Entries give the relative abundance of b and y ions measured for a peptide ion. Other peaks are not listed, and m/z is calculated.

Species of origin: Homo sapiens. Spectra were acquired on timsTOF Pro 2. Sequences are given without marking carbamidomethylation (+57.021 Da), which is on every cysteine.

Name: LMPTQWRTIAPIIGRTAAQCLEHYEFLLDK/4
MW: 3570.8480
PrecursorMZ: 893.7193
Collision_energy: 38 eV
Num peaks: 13
375.224 720 y3
488.308 519 y4
532.774 608 y8²⁺
599.824 899 b10²⁺
635.376 424 y5
704.892 999 b12²⁺
757.370 514 b6
761.434 430 b13²⁺
927.482 396 y7
1082.546 229 y18²⁺
1187.615 586 y20²⁺
1254.664 385 b22²⁺
1306.668 558 y10

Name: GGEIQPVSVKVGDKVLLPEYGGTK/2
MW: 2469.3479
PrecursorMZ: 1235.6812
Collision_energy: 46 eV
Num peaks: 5
525.267 747 y5
681.357 783 b7
751.362 999 y7
1151.642 603 b12
1603.905 171 y15

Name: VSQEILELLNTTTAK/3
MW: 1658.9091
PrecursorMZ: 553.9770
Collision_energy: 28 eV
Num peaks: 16
374.714 460 y7²⁺
420.245 716 y4
431.256 353 y8²⁺
444.209 764 b4
521.293 347 y5
557.293 588 b5
635.336 695 y6
670.377 999 b6
673.382 427 y12²⁺
748.420 385 y7
799.420 353 b7
861.504 289 y8
912.504 422 b8
990.547 406 y9
1025.588 320 b9
1103.631 192 y10

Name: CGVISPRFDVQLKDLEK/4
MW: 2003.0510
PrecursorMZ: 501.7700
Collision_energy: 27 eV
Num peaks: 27
218.059 223 b2
276.155 263 y2
317.128 636 b3
373.226 324 y6²⁺
389.239 383 y3
430.212 290 b4
459.237 331 b8²⁺
486.790 466 y8²⁺
504.266 606 y4
516.750 287 b9²⁺
517.244 346 b5
566.284 88 b10²⁺
630.314 265 b11²⁺
632.361 555 y5
695.888 300 y11²⁺
744.414 415 y12²⁺
745.445 422 y6
787.930 999 y13²⁺
844.473 751 y14²⁺
873.504 201 y7
917.466 157 b8
972.572 268 y8
1032.493 177 b9
1087.599 216 y9
1131.562 194 b10
1234.668 265 y10
1259.620 231 b11

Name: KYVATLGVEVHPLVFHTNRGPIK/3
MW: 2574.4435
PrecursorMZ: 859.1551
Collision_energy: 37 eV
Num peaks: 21
292.166 565 b2
391.234 749 b3
462.271 309 b4
563.319 220 b5
676.403 619 b6
753.938 446 b14²⁺
807.965 999 y14²⁺
827.472 624 b15²⁺
832.493 345 b8
922.021 422 y16²⁺
922.522 488 y8
950.531 434 y17²⁺
1003.547 422 b18²⁺
1007.073 583 y18²⁺
1057.597 434 y19²⁺
1060.604 268 b10
1069.590 428 y9
1093.116 571 y20²⁺
1142.650 619 y21²⁺
1197.663 137 b11
1224.182 600 y22²⁺

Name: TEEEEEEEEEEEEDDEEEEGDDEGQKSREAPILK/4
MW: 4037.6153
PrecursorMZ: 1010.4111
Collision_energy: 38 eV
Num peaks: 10
231.098 739 b2
360.140 577 b3
618.225 817 b5
735.899 884 y13²⁺
747.268 682 b6
876.310 615 b7
1005.353 845 b8
1263.438 768 b10
1324.078 999 y23²⁺
1470.791 86 y13

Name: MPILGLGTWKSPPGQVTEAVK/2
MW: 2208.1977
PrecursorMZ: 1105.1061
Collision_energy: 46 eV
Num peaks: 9
547.309 611 y5
682.396 149 b7
928.510 67 y9
969.523 283 b9
1025.563 999 y10
1184.650 336 b11
1240.690 649 y12
1426.769 440 y13
1527.817 358 y14

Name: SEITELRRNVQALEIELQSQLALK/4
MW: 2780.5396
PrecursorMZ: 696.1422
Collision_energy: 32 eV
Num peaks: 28
260.197 81 y2
331.234 57 y3
394.237 83 y7²⁺
444.318 139 y4
450.779 191 y8²⁺
515.301 73 y9²⁺
550.296 63 b9²⁺
571.843 50 y10²⁺
572.377 188 y5
599.831 72 b10²⁺
659.409 934 y6
663.860 119 b11²⁺
699.378 125 b12²⁺
755.920 284 b13²⁺
787.467 610 y7
820.442 620 b14²⁺
829.441 37 b7
876.984 332 b15²⁺
900.551 320 y8
941.505 999 b16²⁺
998.047 357 b17²⁺
1029.594 150 y9
1062.076 71 b18²⁺
1105.592 35 b19²⁺
1142.678 32 y10
1169.622 42 b20²⁺
1261.682 33 b22²⁺
1271.721 22 y11

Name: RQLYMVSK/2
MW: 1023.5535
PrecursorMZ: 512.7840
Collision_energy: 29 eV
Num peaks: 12
234.145 848 y2
285.167 391 b2
333.213 659 y3
398.251 999 b3
464.254 474 y4
561.314 781 b4
627.317 686 y5
692.355 686 b5
740.401 419 y6
791.423 742 b6
868.460 524 y7
878.455 458 b7

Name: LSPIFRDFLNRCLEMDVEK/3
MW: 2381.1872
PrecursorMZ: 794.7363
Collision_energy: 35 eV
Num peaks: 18
276.155 497 y2
375.224 421 y3
512.228 315 y8²⁺
621.291 325 y5
647.300 488 y10²⁺
750.334 770 y6
777.376 186 y12²⁺
829.457 363 b7
863.418 120 y7
881.459 550 b14²⁺
946.979 478 b15²⁺
1004.493 999 b16²⁺
1023.449 229 y8
1043.016 378 y16²⁺
1054.027 818 b17²⁺
1091.543 430 y17²⁺
1118.548 282 b18²⁺
1179.550 91 y9

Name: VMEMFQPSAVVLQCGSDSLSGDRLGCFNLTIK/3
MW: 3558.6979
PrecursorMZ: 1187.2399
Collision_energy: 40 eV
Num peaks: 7
360.159 414 b3
491.199 290 b4
638.268 528 b5
766.326 324 b6
1120.517 250 b10
1171.067 999 y21²⁺
1397.697 329 y26²⁺

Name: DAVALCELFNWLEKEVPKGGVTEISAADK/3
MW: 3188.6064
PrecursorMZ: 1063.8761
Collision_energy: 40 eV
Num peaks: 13
357.177 448 b4
404.214 844 y4
630.292 336 b6
636.843 482 y13²⁺
759.334 482 b7
872.418 629 b8
1019.487 698 b9
1029.049 870 y19²⁺
1159.605 999 y21²⁺
1175.627 689 y12
1178.604 947 b21²⁺
1216.147 939 y22²⁺
1272.679 629 y13